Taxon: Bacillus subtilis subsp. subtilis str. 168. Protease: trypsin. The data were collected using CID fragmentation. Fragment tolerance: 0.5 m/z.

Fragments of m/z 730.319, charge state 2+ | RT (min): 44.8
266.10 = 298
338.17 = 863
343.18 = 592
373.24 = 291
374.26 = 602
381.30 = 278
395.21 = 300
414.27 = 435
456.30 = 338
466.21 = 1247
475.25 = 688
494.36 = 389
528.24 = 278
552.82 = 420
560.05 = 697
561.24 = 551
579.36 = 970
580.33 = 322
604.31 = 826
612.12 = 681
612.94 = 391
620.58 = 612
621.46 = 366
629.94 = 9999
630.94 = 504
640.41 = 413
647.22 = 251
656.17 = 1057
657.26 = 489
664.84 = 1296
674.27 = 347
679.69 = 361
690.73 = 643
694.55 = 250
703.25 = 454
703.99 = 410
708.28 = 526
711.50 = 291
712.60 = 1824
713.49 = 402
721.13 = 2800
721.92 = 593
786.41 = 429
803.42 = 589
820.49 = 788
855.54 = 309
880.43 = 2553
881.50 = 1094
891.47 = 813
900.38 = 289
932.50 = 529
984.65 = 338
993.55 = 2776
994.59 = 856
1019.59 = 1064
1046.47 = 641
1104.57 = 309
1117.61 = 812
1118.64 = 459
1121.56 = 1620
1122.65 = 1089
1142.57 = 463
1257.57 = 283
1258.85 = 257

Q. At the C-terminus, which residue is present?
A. Leucine or isoleucine, L/I.

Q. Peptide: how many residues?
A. Peptide length = 13 residues.

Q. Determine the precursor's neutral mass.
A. Take the m/z, subtract 1.00728, multiply what remains by 2, and you get 1458.623 Da.

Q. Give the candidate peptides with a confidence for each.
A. NEVANEENNQDAL
Estimated probability: 99%

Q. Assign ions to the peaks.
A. b3+ (343.18) | b4+ (414.27) | b5+ (528.24) | b6-NH3+ (640.41) | y6+ (674.27) | p-H2O++ (721.13) | y7+ (803.42) | b8+ (900.38) | y8+ (932.50) | y9+ (1046.47) | y10+ (1117.61) | y10+ isotope (1118.64) | b10+ (1142.57) | b11+ (1257.57)

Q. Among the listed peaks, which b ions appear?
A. b3, b4, b5, b8, b10 and b11.

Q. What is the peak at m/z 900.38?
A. The peak at m/z 900.38 belongs to b8+, i.e. the first 8 residues (NEVANEEN), charge 1+.

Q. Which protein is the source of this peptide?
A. Large ribosomal subunit protein bL17 (rplQ, P20277), residues 68 to 80.

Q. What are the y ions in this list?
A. y6, y7, y8, y9 and y10.